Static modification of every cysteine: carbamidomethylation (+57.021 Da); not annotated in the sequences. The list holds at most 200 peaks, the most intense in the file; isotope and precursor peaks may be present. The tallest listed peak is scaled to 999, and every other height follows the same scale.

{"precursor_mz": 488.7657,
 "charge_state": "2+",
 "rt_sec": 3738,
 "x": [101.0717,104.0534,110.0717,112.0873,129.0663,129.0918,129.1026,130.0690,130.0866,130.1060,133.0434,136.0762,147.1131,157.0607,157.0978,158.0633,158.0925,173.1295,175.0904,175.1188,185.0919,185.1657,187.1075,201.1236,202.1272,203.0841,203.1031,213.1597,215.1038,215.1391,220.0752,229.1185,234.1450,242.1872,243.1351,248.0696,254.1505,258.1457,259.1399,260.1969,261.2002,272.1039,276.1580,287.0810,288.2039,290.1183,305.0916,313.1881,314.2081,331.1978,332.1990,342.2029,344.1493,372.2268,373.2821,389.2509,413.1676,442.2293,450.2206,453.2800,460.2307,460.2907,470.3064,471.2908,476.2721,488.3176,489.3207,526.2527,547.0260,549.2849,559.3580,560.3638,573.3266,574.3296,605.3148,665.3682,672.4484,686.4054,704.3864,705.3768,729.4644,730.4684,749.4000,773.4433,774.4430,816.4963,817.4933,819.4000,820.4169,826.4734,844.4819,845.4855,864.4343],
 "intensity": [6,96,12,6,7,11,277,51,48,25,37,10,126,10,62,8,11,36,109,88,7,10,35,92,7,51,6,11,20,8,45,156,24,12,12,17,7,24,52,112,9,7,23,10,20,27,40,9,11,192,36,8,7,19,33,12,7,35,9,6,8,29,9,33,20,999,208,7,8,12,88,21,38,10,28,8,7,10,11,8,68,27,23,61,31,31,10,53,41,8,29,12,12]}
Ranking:
- CSGIVATLR, very high, 99%
Mods: only the fixed ones
Molecular formula: C40H73N13O13S
Calculated mass: 975.5172 Da
Precursor mass error: -0.3 ppm
Stretches of unproven order: none
Annotation: [(175.1188, "y1 +R"), (288.2039, "y2 +L"), (389.2509, "y3 +T"), (460.2907, "y4 +A"), (559.3580, "y5 +V"), (672.4484, "y6 +I"), (729.4644, "y7 +G"), (816.4963, "y8 +S"), (248.0696, "b2 +CS"), (305.0916, "b3 +G"), (158.0925, "y1-NH3"), (372.2268, "y3-NH3"), (287.0810, "b3-H2O"), (133.0434, "a1"), (220.0752, "a2"), (112.0873, "imm(R-NH3)"), (560.3638, "y5 13C"), (730.4684, "y7 13C"), (817.4933, "y8 13C")]
Probable second peptide in the scan: MASILEPSK (2+, m/z 488.26): y1 147.1131, b2 203.0841, y2 234.1450, b3 290.1183, y3 331.1978, y5 573.3266, y6 686.4054, y7 773.4433, y8 844.4819

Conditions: Proteins were subjected to digestion with trypsin. What were the spectra measured on? Q Exactive.